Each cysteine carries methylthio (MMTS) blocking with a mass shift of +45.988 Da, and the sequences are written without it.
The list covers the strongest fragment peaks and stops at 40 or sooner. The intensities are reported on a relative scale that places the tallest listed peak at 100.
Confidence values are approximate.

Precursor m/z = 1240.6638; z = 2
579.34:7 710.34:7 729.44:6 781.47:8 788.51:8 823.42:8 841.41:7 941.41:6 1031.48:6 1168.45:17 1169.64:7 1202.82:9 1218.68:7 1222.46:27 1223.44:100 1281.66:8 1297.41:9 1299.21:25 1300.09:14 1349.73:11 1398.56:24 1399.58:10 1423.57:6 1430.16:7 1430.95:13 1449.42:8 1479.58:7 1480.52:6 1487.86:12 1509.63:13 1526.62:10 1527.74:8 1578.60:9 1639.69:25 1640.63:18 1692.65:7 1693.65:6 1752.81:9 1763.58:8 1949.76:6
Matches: {"GSLDILEILQTEHQDAWTVLAK": "probable"}
PTMs: none; Precursor mass error: +6.9 ppm; Share of listed intensity explained: 42%; Bonds covered: 10 of 21; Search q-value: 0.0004; Protein's organism: Bemisia tabaci; Residues whose order the peaks leave open: G1-L6, Q14-D15, A16-W17, T18-K22
Fragment ions: [(788.51, "y7"), (1031.48, "y9"), (1168.45, "y10"), (1297.41, "y11"), (1398.56, "y12"), (1526.62, "y13"), (1639.69, "y14"), (1752.81, "y15"), (941.41, "y16(2+)"), (841.41, "b8"), (1692.65, "b15"), (1949.76, "b17"), (1509.63, "y13-NH3"), (710.34, "b7-H2O"), (823.42, "b8-H2O"), (1169.64, "y10 M+1"), (1399.58, "y12 M+1"), (1527.74, "y13 M+1"), (1640.63, "y14 M+1"), (1693.65, "b15 M+1")]

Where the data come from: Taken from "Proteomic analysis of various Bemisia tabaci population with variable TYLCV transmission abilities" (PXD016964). Sample from Bemisia tabaci. Adults ground in liquid nitrogen, TCA-acetone precipitation, urea solubilisation, DTT reduction, MMTS blocking, trypsin digestion, SPE desalting; nanoLC C18 on LTQ Orbitrap Velos, top-10 DDA, triplicate injections with blanks. Sample conditions: material: whole adult insects; medium: cotton seedlings. Protein digestion was performed with trypsin. Instrument for these spectra: LTQ Orbitrap Velos. Fragment masses are of low resolution, good to about 0.5 m/z.